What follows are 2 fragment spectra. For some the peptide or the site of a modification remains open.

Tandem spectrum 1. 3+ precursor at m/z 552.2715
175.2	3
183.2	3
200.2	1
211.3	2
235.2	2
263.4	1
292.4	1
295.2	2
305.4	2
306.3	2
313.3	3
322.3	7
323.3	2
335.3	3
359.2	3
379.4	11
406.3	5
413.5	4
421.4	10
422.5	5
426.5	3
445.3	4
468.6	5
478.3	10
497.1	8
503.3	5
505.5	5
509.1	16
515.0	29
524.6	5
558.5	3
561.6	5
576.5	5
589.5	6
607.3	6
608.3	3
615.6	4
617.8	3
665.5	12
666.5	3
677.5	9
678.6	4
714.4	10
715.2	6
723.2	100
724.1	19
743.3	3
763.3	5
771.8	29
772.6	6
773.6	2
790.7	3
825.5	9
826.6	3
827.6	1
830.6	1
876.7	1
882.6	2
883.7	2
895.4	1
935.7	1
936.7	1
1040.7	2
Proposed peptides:
1. LPPHISQC(cam)DE(cam)VFR (fair)
Neutral mass: 1653.793 Da
What each peak is:
  175.2 y1
  322.3 y2
  421.4 y3
  607.3 y4
  882.6 y6
  723.2 y11++
  771.8 y12++
  515.0 y12+++
  445.3 b4
  558.5 b5
  617.8 b10++
  497.1 y7-H2O++
  665.5 y10-H2O++
  183.2 a2
  608.3 y4 13C
  883.7 y6 13C

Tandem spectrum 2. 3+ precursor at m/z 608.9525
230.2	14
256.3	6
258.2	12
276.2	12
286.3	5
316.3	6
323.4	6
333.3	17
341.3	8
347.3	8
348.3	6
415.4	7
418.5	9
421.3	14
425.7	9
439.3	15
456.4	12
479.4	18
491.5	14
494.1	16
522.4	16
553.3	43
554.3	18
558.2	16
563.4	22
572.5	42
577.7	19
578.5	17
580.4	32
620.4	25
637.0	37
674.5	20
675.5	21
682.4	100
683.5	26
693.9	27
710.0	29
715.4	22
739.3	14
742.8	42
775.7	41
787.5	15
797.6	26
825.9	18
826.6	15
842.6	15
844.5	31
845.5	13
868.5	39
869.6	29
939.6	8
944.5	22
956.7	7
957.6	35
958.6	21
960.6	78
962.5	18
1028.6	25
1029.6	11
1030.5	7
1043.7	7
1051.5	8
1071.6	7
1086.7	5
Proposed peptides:
1. VVHSYEELE(cam)ENYTR (fair)
2. VVHSYEELEE(cam)NYTR (speculative)
Positional isomers that this scan does not fully resolve.
From protein: Pyruvate carboxylase, mitochondrial (PC, P11498)
Neutral mass: 1823.836 Da
What each peak is for the first candidate:
  276.2 y2
  439.3 y3
  553.3 y4
  682.4 y5
  868.5 y6
  491.5 y7++
  620.4 y9++
  715.4 b6
  844.5 b7
  957.6 b8
  479.4 b8++
  572.5 b9++
  637.0 b10++
  693.9 b11++
  775.7 b12++
  825.9 b13++
  258.2 y2-H2O
  939.6 b8-H2O
  563.4 b9-H2O++
  554.3 y4 13C
  683.5 y5 13C
  845.5 b7 13C
  958.6 b8 13C

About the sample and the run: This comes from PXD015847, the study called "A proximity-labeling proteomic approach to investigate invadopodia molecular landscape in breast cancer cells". Source organism: Homo sapiens. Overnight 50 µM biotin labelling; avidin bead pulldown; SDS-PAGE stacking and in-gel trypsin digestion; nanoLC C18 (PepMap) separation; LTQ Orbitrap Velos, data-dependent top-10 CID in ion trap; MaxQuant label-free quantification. Enzyme used for proteolysis: trypsin. Data were collected on LTQ Orbitrap Velos. Fragments were measured at unit resolution, so match them within 0.5 m/z.